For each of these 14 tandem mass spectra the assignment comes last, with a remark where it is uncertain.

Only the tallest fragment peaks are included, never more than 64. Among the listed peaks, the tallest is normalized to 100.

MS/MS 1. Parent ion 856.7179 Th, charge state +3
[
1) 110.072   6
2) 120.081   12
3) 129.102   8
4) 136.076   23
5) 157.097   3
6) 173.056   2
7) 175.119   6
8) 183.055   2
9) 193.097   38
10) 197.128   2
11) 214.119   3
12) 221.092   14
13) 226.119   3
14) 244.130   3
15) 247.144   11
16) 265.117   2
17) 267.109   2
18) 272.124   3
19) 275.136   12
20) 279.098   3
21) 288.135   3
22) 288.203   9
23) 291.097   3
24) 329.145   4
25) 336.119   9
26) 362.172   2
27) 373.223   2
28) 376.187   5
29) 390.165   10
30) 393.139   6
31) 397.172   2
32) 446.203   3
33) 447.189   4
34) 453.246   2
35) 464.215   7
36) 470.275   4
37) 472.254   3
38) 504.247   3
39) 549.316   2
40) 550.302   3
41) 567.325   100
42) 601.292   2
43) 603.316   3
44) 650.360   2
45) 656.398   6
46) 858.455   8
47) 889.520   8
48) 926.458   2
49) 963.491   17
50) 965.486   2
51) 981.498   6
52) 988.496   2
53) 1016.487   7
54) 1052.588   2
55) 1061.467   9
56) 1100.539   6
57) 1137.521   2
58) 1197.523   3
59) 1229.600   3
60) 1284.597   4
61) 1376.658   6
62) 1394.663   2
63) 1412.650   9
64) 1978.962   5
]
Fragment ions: {"y1": 175.12, "y3": 373.22, "y4": 470.28, "y5": 567.33, "y9": 1061.47, "b2": 221.09, "b3": 336.12, "b4": 393.14, "b22 2+": 1197.52, "y4-NH3": 453.25, "y5-H2O": 549.32, "y5-NH3": 550.30, "y6-H3PO4": 650.36, "y9-H3PO4": 963.49, "y10-H3PO4": 1100.54, "y11-H3PO4": 1229.60, "y12-H3PO4": 1376.66, "y18-H3PO4": 1978.96, "a2": 193.10, "int(GV-CO)": 129.10, "int(GV)": 157.10, "int(DG)": 173.06, "int(GVG)": 214.12, "int(VF)": 247.14, "int(EH)": 267.11, "int(DGV)": 272.12, "int(YD)": 279.10, "int(DGVG)": 329.15, "int(DVF)": 362.17, "int(FLD)": 376.19, "imm H": 110.07, "imm F": 120.08, "imm Y": 136.08}
Proposed peptide: GYDGVGAFLDVFEHPSET(+79.97)PPPTR
Match probability: 70%
Other contenders: GYDGVGAFLDVFEHPS(+79.97)ETPPPTR [25%]

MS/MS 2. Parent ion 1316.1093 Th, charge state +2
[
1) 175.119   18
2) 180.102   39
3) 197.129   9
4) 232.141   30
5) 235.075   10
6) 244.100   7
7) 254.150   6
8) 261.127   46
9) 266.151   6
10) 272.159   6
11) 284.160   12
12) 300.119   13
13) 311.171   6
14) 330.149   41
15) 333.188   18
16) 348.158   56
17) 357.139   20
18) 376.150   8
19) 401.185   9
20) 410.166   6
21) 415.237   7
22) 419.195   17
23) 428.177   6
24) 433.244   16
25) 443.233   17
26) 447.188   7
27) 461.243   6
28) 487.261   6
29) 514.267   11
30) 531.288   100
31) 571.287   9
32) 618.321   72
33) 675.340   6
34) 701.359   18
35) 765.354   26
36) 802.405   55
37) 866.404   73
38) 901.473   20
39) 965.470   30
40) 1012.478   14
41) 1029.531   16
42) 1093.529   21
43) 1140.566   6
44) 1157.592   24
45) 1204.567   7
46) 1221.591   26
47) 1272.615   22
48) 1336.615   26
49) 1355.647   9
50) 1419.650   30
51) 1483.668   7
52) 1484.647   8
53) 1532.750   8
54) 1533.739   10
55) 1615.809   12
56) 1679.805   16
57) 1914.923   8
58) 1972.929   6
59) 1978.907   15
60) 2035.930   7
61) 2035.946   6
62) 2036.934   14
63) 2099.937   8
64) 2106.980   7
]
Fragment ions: {"y1": 175.12, "y2": 232.14, "y3": 333.19, "y5": 531.29, "y6": 618.32, "y7": 765.35, "y8": 866.40, "y9": 965.47, "y10": 1093.53, "y11": 1221.59, "y12": 1336.62, "y5-NH3": 514.27, "y7-CH4SO": 701.36, "y8-CH4SO": 802.41, "y9-CH4SO": 901.47, "y10-CH4SO": 1029.53, "y11-CH4SO": 1157.59, "y11-NH3": 1204.57, "y12-CH4SO": 1272.62, "b19-CH4SO": 2036.93, "int(SLA-H2O)": 254.15, "int(SLA)": 272.16, "int(PSD)": 300.12, "int(VTM(+15.99)-H2O)": 330.15, "int(VTM(+15.99))": 348.16, "int(GPSD)": 357.14, "int(PSDF)": 447.19}
Proposed peptide: LMSLAGPSDFLM(+31.99)DQQVTM(+15.99)SPTTGR
Match probability: 40%

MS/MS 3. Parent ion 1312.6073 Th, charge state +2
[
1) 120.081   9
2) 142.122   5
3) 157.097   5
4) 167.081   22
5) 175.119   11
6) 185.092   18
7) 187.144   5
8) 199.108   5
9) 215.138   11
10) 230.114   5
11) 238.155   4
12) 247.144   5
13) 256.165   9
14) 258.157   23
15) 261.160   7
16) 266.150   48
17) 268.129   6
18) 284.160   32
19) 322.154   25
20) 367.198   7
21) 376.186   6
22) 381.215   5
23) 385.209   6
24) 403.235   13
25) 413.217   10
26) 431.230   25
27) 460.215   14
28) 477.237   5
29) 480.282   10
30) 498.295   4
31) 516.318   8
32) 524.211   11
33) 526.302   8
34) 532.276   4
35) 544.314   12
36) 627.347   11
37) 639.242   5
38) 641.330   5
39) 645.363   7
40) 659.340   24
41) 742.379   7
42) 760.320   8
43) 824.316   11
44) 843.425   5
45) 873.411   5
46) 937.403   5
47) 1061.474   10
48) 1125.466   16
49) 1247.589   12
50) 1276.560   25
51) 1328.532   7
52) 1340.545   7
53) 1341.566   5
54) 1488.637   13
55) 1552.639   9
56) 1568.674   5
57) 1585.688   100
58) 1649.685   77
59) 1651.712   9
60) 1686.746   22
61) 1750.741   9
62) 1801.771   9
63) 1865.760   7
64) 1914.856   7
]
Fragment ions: {"y1": 175.12, "y2": 322.15, "y4": 524.21, "y5": 639.24, "y7": 824.32, "y8": 937.40, "y10": 1125.47, "y12": 1340.55, "y14": 1552.64, "y15": 1649.69, "y16": 1750.74, "y17": 1865.76, "b2": 215.14, "b5": 498.30, "b6": 645.36, "y2-CH4SO": 258.16, "y4-CH4SO": 460.22, "y7-CH4SO": 760.32, "y10-CH4SO": 1061.47, "y12-CH4SO": 1276.56, "y14-CH4SO": 1488.64, "y15-CH4SO": 1585.69, "y16-CH4SO": 1686.75, "y17-CH4SO": 1801.77, "y18-CH4SO": 1914.86, "b4-H2O": 381.22, "b5-H2O": 480.28, "b6-H2O": 627.35, "a2": 187.14, "int(PSV-H2O)": 266.15, "int(PSV)": 284.16, "int(FLD)": 376.19, "int(TPSV)": 385.21, "int(PSVF)": 431.23, "int(FLDT)": 477.24, "int(PSVFL)": 544.31, "int(PSVFLD)": 659.34, "imm F": 120.08}
Proposed peptide: ITPSVFLDTPPDSQGMLGQDSDM(+15.99)R via the M+1 peak
Match probability: 99%
Matched intensity: 76%

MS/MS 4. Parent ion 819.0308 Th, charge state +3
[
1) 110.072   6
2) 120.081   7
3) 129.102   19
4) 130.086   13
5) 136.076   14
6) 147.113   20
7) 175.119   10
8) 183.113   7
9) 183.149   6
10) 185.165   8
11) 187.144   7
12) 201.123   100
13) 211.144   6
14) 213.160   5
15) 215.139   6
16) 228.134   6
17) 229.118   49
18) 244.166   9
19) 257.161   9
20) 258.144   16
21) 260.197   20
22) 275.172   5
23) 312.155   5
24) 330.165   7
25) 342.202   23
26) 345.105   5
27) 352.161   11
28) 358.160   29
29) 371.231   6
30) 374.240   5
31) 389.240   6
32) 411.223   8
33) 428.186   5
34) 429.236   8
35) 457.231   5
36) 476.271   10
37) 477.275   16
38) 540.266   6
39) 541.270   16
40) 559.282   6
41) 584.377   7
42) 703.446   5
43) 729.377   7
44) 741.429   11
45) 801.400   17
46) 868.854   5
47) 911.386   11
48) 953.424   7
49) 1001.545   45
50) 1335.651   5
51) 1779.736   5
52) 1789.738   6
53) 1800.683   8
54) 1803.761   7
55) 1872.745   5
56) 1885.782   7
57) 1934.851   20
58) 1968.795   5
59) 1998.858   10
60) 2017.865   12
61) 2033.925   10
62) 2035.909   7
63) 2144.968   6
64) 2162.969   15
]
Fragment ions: {"y1": 147.11, "y2": 275.17, "y3": 374.24, "y4 2+": 244.17, "y5": 584.38, "y15": 1885.78, "y16": 1998.86, "b2": 229.12, "b3": 358.16, "b4": 457.23, "b14": 1800.68, "y1-H2O": 129.10, "y1-NH3": 130.09, "y2-H2O": 257.16, "y2-NH3": 258.14, "y16-CH4SO": 1934.85, "y17-CH4SO": 2033.93, "y18-CH4SO": 2162.97, "a2": 201.12, "a3": 330.17, "a4": 429.24, "int(IEV)": 342.20}
Proposed peptide: DIEVIC(+57.02)QEM(+15.99)EEQQNAPIVQK with a calcium ion in place of two protons (+37.947 Da); the site is not settled
Match probability: 90%

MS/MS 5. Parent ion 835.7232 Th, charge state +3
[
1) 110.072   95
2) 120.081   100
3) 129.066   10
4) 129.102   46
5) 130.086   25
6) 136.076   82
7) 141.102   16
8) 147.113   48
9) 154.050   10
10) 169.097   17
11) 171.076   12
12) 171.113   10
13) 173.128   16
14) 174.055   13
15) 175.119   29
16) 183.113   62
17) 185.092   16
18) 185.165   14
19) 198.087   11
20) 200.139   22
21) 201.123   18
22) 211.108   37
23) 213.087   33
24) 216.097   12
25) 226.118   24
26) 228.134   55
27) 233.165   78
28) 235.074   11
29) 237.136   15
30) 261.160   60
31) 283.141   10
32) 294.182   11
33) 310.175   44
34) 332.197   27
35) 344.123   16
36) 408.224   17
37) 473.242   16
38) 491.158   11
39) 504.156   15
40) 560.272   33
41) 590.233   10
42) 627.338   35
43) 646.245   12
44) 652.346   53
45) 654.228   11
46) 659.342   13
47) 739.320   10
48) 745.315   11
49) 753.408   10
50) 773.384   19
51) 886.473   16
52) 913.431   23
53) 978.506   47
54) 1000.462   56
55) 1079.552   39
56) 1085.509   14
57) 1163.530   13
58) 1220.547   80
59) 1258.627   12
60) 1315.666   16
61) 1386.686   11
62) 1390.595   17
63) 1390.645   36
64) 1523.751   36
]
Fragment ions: {"y1": 147.11, "y2": 310.18, "y3": 473.24, "y4": 560.27, "y5": 659.34, "y6": 773.38, "y7": 886.47, "y11": 1258.63, "y12": 1386.69, "y13": 1523.75, "b2": 228.13, "y1-H2O": 129.10, "y1-NH3": 130.09, "b2-NH3": 211.11, "a2": 200.14, "int(PDMM(+15.99)Y)": 654.23, "imm H": 110.07, "imm Y": 136.08}
Proposed peptide: LNPDMM(+15.99)YVHQDSGLLNVSYYK via the M+2 peak
Match probability: 40%
Other contenders: LNPDM(+15.99)MYVHQDSGLLNVSYYK via the M+2 peak [40%]

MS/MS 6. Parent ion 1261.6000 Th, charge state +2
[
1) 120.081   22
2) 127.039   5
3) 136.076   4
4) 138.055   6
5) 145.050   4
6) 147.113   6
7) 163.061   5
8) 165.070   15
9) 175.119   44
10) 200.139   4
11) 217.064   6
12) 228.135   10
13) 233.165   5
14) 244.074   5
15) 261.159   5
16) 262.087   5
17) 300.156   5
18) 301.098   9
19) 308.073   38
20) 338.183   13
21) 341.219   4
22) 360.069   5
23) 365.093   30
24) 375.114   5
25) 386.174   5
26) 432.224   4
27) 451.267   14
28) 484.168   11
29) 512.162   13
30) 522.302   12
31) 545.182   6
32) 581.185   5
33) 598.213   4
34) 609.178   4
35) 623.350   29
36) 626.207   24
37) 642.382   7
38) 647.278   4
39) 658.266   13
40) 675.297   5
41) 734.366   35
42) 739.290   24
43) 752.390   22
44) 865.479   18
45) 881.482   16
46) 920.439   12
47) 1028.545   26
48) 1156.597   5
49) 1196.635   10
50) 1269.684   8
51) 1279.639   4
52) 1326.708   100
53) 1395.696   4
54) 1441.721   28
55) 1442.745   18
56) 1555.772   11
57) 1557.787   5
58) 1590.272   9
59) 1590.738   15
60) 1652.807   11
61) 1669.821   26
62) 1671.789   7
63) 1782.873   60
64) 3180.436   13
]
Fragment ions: {"y1": 175.12, "y2": 338.18, "y3": 451.27, "y4": 522.30, "y5": 623.35, "y6": 752.39, "y7": 865.48, "y8": 1028.55, "y9": 1156.60, "y10": 1269.68, "y11": 1326.71, "y12": 1441.72, "y13": 1555.77, "y14": 1669.82, "b2": 308.07, "b3": 365.09, "b4": 512.16, "b5": 626.21, "b6": 739.29, "y14-NH3": 1652.81, "b2-CH4SO": 244.07, "b3-CH4SO": 301.10, "b5-NH3": 609.18, "b6-CH4SO": 675.30, "a4": 484.17, "a5": 598.21, "int(NI-CO)": 200.14, "int(NI)": 228.14, "int(NII)": 341.22, "int(GFNI)": 432.22, "imm F": 120.08, "imm Y": 136.08}
Proposed peptide: M(+15.99)C(+57.02)GFNIINNN(+0.98)GLQYLETALYR via the M+1 peak
Match probability: 90%
Matched intensity: 64%

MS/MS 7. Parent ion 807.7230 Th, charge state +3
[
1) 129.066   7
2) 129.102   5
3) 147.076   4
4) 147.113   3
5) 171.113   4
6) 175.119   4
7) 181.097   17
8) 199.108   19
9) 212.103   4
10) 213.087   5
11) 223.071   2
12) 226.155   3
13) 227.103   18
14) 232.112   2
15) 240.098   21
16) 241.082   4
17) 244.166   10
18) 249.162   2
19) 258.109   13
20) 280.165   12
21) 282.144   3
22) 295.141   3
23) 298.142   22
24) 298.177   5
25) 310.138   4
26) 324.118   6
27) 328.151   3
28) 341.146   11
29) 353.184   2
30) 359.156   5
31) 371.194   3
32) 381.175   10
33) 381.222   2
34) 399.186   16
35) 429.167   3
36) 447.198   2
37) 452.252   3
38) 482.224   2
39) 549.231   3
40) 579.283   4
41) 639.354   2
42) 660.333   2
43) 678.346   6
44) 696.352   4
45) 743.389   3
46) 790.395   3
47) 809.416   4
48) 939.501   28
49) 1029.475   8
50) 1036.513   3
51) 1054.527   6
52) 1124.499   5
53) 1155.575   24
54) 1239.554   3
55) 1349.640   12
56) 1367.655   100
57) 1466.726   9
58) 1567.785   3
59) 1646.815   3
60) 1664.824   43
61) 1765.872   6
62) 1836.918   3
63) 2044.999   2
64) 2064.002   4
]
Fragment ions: {"y1": 147.11, "y2": 244.17, "y9": 939.50, "y10": 1054.53, "y11": 1155.58, "y14": 1466.73, "y15": 1567.79, "y16": 1664.82, "y17": 1765.87, "y18": 1836.92, "b2": 258.11, "b3": 359.16, "y1-H2O": 129.10, "y2-H2O": 226.16, "y16-H2O": 1646.82, "y20-H2O": 2045.00, "b2-H2O": 240.10, "b2-NH3": 241.08, "b3-H2O": 341.15, "int(TP-CO)": 171.11, "int(TP-H2O)": 181.10, "int(TP)": 199.11, "int(PN)": 212.10, "int(PD)": 213.09, "int(PE)": 227.10, "int(PTV-H2O)": 280.17, "int(PSP)": 282.14, "int(PEA)": 298.14, "int(PTV)": 298.18, "int(TPE-H2O)": 310.14, "int(TPE)": 328.15, "int(ATPT)": 371.19, "int(TPEA)": 399.19}
Proposed peptide: EQTPEATPTVPDTN(+0.98)GSRPSPNPK
Match probability: 99%
Precursor error: +0.7 ppm
Matched intensity: 60%

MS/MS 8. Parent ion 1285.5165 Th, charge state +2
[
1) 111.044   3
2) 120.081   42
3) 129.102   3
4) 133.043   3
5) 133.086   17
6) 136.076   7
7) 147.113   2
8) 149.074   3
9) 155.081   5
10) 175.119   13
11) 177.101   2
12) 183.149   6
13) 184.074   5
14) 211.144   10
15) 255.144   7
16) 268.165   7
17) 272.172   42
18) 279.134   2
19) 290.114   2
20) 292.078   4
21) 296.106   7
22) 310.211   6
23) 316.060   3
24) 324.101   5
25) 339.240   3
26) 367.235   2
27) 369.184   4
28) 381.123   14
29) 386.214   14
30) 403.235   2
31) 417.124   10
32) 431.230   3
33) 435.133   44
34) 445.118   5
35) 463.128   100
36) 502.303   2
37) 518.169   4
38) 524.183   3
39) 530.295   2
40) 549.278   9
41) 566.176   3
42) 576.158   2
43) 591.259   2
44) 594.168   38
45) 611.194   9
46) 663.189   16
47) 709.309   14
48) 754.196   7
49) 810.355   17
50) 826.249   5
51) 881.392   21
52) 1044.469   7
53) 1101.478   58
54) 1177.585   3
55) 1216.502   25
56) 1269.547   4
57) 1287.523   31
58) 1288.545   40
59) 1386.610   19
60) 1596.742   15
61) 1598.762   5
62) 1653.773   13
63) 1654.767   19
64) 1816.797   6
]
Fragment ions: {"y1": 175.12, "y2": 272.17, "y3": 386.21, "y4": 549.28, "y5": 709.31, "y6": 810.36, "y7": 881.39, "y9": 1101.48, "y10": 1216.50, "y12": 1386.61, "y14": 1596.74, "y15": 1653.77, "b3": 316.06, "b4": 463.13, "b5": 594.17, "b6": 754.20, "y2-NH3": 255.14, "y3-NH3": 369.18, "b4-H2O": 445.12, "b5-H2O": 576.16, "a4": 435.13, "a5": 566.18, "int(GP)": 155.08, "int(PL-CO)": 183.15, "int(PL)": 211.14, "int(GPL)": 268.17, "int(MC(+57.02))": 292.08, "int(C(+57.02)Y-CO)": 296.11, "int(PLV)": 310.21, "int(C(+57.02)Y)": 324.10, "int(GPLV)": 367.24, "int(C(+57.02)YG)": 381.12, "int(YGPL)": 431.23, "imm F": 120.08, "imm C(cam)": 133.04, "imm Y": 136.08, "y15 M+1": 1654.77}
Proposed peptide: C(+39.99)DGFMC(+57.02)YGPLVADGYATC(+57.02)YNPR
Match probability: 70%

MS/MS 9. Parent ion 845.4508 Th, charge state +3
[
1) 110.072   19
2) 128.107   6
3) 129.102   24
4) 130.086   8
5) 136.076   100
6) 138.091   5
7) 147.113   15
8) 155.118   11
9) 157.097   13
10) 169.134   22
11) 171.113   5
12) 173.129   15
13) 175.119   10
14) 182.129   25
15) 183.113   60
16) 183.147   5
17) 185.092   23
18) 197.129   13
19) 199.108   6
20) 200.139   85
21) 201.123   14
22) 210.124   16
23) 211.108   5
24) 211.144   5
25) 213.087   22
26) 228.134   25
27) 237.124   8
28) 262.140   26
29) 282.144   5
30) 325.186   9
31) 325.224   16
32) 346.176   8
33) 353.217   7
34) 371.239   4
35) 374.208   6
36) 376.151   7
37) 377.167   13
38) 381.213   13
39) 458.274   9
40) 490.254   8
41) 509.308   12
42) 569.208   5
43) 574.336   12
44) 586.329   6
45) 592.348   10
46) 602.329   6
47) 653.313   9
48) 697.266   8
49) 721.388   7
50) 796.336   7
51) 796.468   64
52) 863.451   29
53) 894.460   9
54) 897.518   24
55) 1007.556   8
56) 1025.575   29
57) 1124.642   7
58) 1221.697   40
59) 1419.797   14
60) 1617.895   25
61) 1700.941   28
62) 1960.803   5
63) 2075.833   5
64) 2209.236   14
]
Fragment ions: {"y1": 175.12, "y3": 371.24, "y4": 458.27, "y5": 586.33, "y7": 796.47, "y8": 897.52, "y9": 1025.58, "y10": 1124.64, "y11": 1221.70, "y13": 1419.80, "y15": 1617.90, "b2": 228.13, "b3": 325.19, "y9-H2O": 1007.56, "y16-H2O": 1700.94, "y21-H3PO4": 2209.24, "b2-H2O": 210.12, "b2-NH3": 211.11, "a2": 200.14, "int(PVK)": 325.22}
Proposed peptide: QVPS(+79.97)PVKTPTPTPVQTPLQSPVR
Match probability: 45%
Other contenders: QVPSPVKT(+79.97)PTPTPVQTPLQSPVR [40%]; QVPSPVKTPT(+79.97)PTPVQTPLQSPVR [5%]

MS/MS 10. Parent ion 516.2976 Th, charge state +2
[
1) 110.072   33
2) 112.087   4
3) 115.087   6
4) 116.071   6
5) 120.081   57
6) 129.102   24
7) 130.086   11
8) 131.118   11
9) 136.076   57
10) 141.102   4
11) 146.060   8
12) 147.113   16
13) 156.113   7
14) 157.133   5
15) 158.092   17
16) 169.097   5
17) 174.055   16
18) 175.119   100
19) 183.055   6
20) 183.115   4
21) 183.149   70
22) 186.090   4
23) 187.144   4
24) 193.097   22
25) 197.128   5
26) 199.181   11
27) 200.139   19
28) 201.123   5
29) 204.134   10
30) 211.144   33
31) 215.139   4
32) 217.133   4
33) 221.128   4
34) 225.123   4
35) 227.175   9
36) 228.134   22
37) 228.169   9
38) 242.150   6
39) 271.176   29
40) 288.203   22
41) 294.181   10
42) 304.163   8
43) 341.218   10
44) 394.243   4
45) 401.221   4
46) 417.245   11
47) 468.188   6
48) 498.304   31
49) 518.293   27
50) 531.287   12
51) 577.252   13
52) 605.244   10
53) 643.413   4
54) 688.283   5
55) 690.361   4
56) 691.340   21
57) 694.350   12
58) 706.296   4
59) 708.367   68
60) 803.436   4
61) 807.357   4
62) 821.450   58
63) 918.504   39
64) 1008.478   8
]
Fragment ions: {"y1": 175.12, "y2": 304.16, "y3": 417.25, "y4": 518.29, "y5": 708.37, "y6": 821.45, "y7": 918.50, "b2": 211.14, "y1-NH3": 158.09, "y5-H2O": 690.36, "y5-NH3": 691.34, "y6-H2O": 803.44, "a2": 183.15, "int(TL-CO)": 187.14, "int(TL-H2O)": 197.13, "int(TL)": 215.14, "int(PLW(+3.99))": 401.22, "imm R-NH3": 112.09}
Proposed peptide: LPLW(+3.99)TLER
Match probability: 90%
Precursor error: -0.5 ppm
Matched intensity: 45%

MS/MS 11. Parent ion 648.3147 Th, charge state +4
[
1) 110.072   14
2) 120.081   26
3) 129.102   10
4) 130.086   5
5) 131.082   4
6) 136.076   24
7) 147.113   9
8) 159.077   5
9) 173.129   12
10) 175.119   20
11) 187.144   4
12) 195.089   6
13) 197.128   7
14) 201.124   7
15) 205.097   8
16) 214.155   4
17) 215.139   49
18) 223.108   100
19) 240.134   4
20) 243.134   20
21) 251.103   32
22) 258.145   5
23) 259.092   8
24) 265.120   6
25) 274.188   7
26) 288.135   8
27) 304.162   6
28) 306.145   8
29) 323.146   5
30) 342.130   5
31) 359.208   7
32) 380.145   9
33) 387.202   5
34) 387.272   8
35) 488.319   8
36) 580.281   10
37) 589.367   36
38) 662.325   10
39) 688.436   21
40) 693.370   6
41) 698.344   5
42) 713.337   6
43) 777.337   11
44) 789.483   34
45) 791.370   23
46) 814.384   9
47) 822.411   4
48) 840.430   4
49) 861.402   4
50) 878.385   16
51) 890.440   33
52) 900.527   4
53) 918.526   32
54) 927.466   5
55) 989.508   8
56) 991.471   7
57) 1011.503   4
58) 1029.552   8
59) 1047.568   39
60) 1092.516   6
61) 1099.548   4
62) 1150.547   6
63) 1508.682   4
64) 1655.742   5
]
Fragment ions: {"y1": 147.11, "y5": 777.34, "y6": 878.39, "y7": 991.47, "y8": 1092.52, "y13": 1508.68, "y14": 1655.74, "b2": 243.13, "b8": 822.41, "y1-H2O": 129.10, "y1-NH3": 130.09, "y2-NH3": 258.15, "y5-CH4SO": 713.34, "y6-CH4SO": 814.38, "y7-CH4SO": 927.47, "y9-CH4SO": 1099.55, "b13-NH3 2+": 662.33, "a2": 215.14, "int(GHQ)": 323.15, "imm H": 110.07, "imm F": 120.08}
Proposed peptide: LESAVGHQIFGNSSATLTHW(+31.99)M(+15.99)QK
Match probability: 40%

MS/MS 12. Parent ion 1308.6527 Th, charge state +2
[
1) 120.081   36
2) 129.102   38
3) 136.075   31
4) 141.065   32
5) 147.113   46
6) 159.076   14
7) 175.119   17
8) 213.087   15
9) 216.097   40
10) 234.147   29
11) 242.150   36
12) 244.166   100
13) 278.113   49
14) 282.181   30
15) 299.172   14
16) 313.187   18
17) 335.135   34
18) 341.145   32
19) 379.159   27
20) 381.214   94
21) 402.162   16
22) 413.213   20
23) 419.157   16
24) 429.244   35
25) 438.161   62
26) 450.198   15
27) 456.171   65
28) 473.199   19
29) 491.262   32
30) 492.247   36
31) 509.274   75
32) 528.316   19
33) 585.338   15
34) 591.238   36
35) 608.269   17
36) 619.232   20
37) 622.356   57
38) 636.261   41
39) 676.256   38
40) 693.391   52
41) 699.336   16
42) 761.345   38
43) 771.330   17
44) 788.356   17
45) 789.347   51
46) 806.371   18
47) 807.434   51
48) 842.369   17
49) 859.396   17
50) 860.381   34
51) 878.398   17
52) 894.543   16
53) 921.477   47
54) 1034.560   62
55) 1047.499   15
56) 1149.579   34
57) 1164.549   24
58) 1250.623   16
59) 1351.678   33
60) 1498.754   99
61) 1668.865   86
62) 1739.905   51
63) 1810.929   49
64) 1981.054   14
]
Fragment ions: {"y1": 147.11, "y2": 234.15, "y3": 381.21, "y4": 509.27, "y5": 622.36, "y6": 693.39, "y7": 807.43, "y8": 921.48, "y9": 1034.56, "y10": 1149.58, "y11": 1250.62, "y12": 1351.68, "y13": 1498.75, "y15": 1668.87, "y16": 1739.91, "y17": 1810.93, "y19": 1981.05, "b5": 473.20, "b6": 636.26, "b8": 806.37, "y1-H2O": 129.10, "y4-H2O": 491.26, "y4-NH3": 492.25, "b4-H2O": 341.15, "b5-NH3": 456.17, "b6-NH3": 619.23, "b7-NH3": 676.26, "b8-H2O": 788.36, "b8-NH3": 789.35, "b9-H2O": 859.40, "b9-NH3": 860.38, "a2": 159.08, "a6": 608.27, "int(TN)": 216.10, "int(LQ)": 242.15, "int(NY)": 278.11, "int(NAL)": 299.17, "int(ALQ)": 313.19, "int(NYG)": 335.14, "int(TNY)": 379.16, "int(N(+0.98)ATN)": 402.16, "int(LNNA)": 413.21, "int(ATNY)": 450.20, "imm F": 120.08, "imm Y": 136.08}
Proposed peptide: AN(+0.98)ATNYGLAAGIFTTDLNNALQFSK
Match probability: 95%
Precursor error: +1.6 ppm
Matched intensity: 76%

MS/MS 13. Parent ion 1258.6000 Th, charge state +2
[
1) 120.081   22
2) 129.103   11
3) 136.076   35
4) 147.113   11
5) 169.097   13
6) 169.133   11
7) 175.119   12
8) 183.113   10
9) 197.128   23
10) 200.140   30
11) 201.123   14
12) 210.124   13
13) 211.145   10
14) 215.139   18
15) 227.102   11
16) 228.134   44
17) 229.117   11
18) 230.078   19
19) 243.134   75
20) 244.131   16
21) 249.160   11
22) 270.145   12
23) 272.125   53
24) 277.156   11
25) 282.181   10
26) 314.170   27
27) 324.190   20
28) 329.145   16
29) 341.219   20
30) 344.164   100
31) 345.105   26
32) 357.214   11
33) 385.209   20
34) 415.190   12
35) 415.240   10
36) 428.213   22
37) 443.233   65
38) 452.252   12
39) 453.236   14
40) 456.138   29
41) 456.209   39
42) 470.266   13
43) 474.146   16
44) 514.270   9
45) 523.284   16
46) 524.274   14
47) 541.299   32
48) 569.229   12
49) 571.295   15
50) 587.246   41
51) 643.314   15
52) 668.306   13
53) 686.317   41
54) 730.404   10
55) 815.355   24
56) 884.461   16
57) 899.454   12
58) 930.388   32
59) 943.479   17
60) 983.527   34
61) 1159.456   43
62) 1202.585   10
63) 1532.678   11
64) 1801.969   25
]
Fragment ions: {"y15": 1532.68, "b2": 228.13, "b3": 341.22, "b4": 470.27, "b5": 541.30, "b8": 884.46, "b9": 983.53, "y2-H2O": 243.13, "b2-H2O": 210.12, "b3-NH3": 324.19, "b4-H2O": 452.25, "b4-NH3": 453.24, "b5-H2O": 523.28, "b5-NH3": 524.27, "a2": 200.14, "int(DGG)": 230.08, "int(PAT)": 270.15, "int(IEA)": 314.17, "int(PVM(+15.99))": 344.16, "int(DGGD)": 345.11, "int(PVM(+15.99)V)": 443.23, "int(PATGE)": 456.21}
Proposed peptide: QVIEAPVM(+15.99)VPATGEMVEDGGDIEL via the M+1 peak
Match probability: 60%
Other contenders: QVIEAPVM(+15.99)VPATGDMIEDGGDIEL via the M+1 peak [25%]

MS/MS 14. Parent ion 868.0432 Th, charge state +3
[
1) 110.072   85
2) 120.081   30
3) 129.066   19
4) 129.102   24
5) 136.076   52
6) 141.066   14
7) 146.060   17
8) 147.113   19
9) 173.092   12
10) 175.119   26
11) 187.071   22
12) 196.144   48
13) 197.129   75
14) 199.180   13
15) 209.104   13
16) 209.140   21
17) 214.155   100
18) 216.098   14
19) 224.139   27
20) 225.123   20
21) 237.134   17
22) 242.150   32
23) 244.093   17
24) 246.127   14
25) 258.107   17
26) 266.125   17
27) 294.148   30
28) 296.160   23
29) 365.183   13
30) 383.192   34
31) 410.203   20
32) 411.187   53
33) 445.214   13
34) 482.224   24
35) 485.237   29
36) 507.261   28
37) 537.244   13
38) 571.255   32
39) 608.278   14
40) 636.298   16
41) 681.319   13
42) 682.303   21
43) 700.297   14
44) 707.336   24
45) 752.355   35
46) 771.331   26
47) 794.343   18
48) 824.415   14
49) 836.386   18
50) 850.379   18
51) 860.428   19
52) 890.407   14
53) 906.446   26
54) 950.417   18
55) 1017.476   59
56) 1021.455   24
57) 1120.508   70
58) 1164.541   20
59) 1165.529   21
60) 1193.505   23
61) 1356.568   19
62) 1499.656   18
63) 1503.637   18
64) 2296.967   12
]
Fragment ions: {"y1": 147.11, "y2": 294.15, "y4": 571.26, "y5": 700.30, "y6": 771.33, "b2": 242.15, "y1-H2O": 129.10, "y5-CH4SO": 636.30, "y6-CH4SO": 707.34, "y8-CH4SO": 950.42, "y9-CH4SO": 1021.46, "y11-CH4SO": 1193.51, "y12-CH4SO": 1356.57, "y13-CH4SO": 1503.64, "y21-CH4SO": 2296.97, "b2-H2O": 224.14, "b2-NH3": 225.12, "b3-NH3": 296.16, "b4-H2O": 410.20, "b4-NH3": 411.19, "b5-NH3": 482.22, "b7-H2O": 681.32, "b7-NH3": 682.30, "b8-H2O": 752.36, "b9-NH3": 890.41, "b9-H2O 2+": 445.21, "b10-H2O": 1017.48, "b11-H2O": 1164.54, "b11-NH3": 1165.53, "b14-H2O": 1499.66, "a2": 214.16, "int(AD)": 187.07, "int(AH)": 209.10, "int(NE-CO)": 216.10, "int(NE)": 244.09, "int(ADA)": 258.11, "int(HQ)": 266.13, "imm H": 110.07, "imm F": 120.08, "imm Y": 136.08}
Proposed peptide: QLADAAEAHQFYGDANEAESW(+3.99)M(+15.99)K
Match probability: 40%

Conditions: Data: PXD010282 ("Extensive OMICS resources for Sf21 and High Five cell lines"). Species listed for the study: Spodoptera frugiperda and Trichoplusia ni. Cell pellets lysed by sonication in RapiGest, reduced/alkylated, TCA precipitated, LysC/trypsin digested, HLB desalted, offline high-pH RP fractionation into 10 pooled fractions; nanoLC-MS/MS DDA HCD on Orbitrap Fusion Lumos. Digestion enzyme: trypsin. Where isotope peaks gave a fragment's charge, it was converted to its singly charged m/z.